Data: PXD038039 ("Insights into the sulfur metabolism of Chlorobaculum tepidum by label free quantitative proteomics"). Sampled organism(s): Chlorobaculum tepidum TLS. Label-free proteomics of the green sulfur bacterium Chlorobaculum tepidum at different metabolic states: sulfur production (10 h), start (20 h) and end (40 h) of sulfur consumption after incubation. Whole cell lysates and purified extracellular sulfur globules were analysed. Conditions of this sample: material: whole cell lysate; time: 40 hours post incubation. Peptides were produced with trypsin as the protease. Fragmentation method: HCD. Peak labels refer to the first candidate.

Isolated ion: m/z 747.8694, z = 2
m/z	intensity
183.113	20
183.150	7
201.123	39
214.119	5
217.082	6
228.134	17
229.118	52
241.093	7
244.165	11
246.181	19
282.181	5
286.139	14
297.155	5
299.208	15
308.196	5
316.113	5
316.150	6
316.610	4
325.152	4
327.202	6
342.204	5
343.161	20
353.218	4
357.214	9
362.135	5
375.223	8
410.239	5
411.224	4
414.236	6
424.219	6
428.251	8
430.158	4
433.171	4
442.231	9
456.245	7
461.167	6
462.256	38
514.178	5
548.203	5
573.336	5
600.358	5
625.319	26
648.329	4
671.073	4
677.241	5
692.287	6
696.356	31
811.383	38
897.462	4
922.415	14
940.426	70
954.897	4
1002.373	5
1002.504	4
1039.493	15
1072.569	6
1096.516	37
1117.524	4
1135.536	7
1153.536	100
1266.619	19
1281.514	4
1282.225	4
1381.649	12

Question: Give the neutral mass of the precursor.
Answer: It is 1493.724 Da, since (m/z − 1.00728) × 2 gives that value.

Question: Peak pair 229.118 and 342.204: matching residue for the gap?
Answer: The residue matching the gap of 113.086 is leucine or isoleucine (L/I), residue mass 113.084.

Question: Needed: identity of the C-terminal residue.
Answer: It is lysine (K).

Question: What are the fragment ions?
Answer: a2+ = 201.123, GGV internal = 214.119, SE internal = 217.082, LGG internal = 228.134, b2+ = 229.118, y2+ = 246.181, DLG internal = 286.139, EDA internal = 316.113, SEV internal = 316.150, LGGV internal = 327.202, b3+ = 342.204, DLGG internal = 343.161, y3-H2O+ = 357.214, y3+ = 375.223, a5+ = 428.251, b5+ = 456.245, y4+ = 462.256, y5+ = 625.319, y6+ = 696.356, y7+ = 811.383, y8-H2O+ = 922.415, y8+ = 940.426, y9+ = 1039.493, y10+ = 1096.516, y11-H2O+ = 1135.536, y11+ = 1153.536, y12+ = 1266.619, y13+ = 1381.649

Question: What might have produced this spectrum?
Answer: LDLGGVEDAYSEVK
Est. probability: 0.99

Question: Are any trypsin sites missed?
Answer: No missed sites.

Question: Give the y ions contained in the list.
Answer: y2, y3, y4, y5, y6, y7, y8, y9, y10, y11, y12 and y13.

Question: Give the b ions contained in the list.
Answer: b2, b3 and b5.

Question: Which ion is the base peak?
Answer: The peak at m/z 1153.536 is assigned to y11+, which represents the last 11 residues (GGVEDAYSEVK), charge 1+.